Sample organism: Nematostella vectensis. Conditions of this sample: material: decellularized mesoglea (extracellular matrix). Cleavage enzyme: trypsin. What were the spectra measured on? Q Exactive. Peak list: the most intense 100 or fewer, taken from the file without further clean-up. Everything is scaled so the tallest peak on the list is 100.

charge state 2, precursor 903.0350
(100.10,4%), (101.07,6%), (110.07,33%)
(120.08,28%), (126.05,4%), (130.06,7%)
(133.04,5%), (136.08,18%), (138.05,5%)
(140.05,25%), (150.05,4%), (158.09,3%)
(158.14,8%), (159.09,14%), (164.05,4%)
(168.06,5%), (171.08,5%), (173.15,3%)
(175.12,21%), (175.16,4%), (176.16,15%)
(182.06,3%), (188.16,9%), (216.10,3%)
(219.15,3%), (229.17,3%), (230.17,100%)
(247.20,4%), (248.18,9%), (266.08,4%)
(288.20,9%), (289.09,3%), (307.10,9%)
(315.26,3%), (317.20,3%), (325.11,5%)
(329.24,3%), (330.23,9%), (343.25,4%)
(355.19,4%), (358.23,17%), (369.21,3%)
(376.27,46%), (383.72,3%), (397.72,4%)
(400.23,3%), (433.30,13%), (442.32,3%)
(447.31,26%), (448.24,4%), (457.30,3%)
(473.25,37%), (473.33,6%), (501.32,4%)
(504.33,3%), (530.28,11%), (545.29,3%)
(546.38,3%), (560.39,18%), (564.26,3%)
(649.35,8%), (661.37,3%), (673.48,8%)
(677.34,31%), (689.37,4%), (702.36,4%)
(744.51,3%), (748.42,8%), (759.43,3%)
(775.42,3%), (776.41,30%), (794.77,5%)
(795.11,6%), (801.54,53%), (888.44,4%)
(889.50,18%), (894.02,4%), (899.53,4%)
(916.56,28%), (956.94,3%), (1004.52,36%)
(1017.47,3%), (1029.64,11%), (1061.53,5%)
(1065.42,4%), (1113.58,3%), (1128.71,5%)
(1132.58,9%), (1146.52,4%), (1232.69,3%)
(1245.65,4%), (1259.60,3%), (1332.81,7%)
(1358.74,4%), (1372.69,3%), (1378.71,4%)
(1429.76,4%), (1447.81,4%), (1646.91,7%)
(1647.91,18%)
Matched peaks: 376.27 is y1 +K[TMT6plex], 447.31 is y2 +A, 560.39 is y3 +L, 673.48 is y4 +I, 744.51 is y5 +A, 801.54 is y6 +G, 916.56 is y7 +N[Deamidated], 1029.64 is y8 +I, 1128.71 is y9 +V, 1332.81 is y11 +GF, 358.23 is b1 +[TMT6plex]-Q, 473.25 is b2 +D, 530.28 is b3 +G, 677.34 is b4 +F, 776.41 is b5 +V, 889.50 is b6 +I, 1004.52 is b7 +N[Deamidated], 1061.53 is b8 +G, 1132.58 is b9 +A, 1245.65 is b10 +I, 1358.74 is b11 +L, 899.53 is y7-NH3, 330.23 is a1, 649.35 is a4, 748.42 is a5, 894.02 is precursor-H2O 2+, 101.07 is Imm-Q, 120.08 is Imm-F, 230.17 is intact tag
Rank 1: [TMT6plex]-QDGFVIN[Deamidated]GAILAK[TMT6plex]
Match confidence: 99%
Next best: -
Molecular formula: C77[13C]8H139N17[15N]2O23; Precursor error: +3.0 ppm; Measured neutral mass: 1804.055 Da; Order taken from the database: none